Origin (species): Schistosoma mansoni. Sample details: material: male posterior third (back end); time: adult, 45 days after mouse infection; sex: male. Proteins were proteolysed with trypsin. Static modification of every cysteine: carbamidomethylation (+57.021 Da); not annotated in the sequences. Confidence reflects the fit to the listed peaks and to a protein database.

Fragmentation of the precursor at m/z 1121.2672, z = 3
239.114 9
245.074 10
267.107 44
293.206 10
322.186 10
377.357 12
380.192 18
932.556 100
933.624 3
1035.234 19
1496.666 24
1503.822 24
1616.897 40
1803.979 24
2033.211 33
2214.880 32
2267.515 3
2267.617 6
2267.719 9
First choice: HEITTTDLAATNGVAHIIEDTLIPLSVITFR
Chance of being right: 60%
Neutral mass: 3360.780 Da
Assignments: 932.556 -> y8, 267.107 -> b2, 1616.897 -> y14, 1503.822 -> y13, 380.192 -> b3, 322.186 -> y2, 245.074 -> internal ED, 239.114 -> a2